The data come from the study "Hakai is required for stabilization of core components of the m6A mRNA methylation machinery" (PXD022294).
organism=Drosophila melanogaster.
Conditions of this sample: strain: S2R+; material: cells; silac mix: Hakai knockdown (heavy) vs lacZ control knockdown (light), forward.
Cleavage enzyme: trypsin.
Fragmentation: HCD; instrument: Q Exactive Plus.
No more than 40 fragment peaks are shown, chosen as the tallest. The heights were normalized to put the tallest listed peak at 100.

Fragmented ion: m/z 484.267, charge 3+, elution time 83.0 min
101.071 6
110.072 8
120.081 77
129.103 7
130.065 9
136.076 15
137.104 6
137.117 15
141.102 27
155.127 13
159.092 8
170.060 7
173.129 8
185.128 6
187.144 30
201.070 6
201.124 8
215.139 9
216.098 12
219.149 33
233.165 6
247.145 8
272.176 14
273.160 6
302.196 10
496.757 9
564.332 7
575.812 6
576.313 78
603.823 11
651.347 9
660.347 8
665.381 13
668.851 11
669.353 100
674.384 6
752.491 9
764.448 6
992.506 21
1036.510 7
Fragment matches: y1 at 155.127 | y2 at 302.196 | y9^2 at 576.313 | y10^2 at 669.353 | y1-H2O at 137.117 | y10-H2O^2 at 660.347 | a2 at 272.176 | Q immonium at 101.071 | F immonium at 120.081 | W immonium at 159.092
Top candidate: IWTR(+10.01)PDIEQFK(+8.01) (60%)
Measured neutral mass: 1449.779 Da